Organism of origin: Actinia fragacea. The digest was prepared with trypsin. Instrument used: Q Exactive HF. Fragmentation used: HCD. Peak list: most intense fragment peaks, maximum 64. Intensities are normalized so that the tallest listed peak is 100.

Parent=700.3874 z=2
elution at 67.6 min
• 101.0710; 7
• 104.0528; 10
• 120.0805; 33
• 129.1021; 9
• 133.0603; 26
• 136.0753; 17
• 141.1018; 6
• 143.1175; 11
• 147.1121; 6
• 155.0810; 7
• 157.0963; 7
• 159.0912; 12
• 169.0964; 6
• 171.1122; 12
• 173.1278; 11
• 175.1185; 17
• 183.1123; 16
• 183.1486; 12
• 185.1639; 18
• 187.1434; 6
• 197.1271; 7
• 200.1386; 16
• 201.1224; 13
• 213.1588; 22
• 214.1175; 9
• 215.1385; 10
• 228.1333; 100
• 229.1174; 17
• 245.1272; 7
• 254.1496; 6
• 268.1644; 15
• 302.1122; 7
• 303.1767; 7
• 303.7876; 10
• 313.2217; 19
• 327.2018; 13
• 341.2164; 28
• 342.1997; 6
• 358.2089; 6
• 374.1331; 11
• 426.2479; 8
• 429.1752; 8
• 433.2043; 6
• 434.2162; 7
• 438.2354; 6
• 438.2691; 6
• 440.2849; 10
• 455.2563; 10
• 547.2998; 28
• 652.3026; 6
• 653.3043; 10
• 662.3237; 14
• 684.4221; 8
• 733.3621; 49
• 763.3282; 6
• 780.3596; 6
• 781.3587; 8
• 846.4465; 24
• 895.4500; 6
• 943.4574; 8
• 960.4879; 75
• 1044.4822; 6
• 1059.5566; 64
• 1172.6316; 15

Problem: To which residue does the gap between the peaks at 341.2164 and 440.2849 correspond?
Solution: The gap comes to 99.0685. The residue that fits is valine (V), residue mass 99.0684.

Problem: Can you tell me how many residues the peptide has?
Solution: A total of 13 residues.

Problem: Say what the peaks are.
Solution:
y_1+ +R 175.1185
y_2+ +Q 303.1767
y_3+ +M 434.2162
y_4+ +L 547.2998
y_5+ +D 662.3237
y_6+ +A 733.3621
y_7+ +I 846.4465
y_8+ +N 960.4879
y_9+ +V 1059.5566
y_10+ +I 1172.6316
b_3+ +GAV 228.1333
b_4+ +I 341.2164
b_5+ +V 440.2849
y_8-NH3+ 943.4574
a_2+ 101.0710
a_3+ 200.1386
a_4+ 313.2217
internal AV-CO 143.1175
internal AV 171.1122
internal VI-CO 185.1639
internal DL-CO 201.1224
internal VI 213.1588
internal VN 214.1175
internal DL 229.1174
internal IVN 327.2018
immonium M 104.0528

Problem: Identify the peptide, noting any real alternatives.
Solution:
- GAVIVNIADLMQR: near certain, 99%

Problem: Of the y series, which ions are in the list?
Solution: y1, y2, y3, y4, y5, y6, y7, y8, y9 and y10.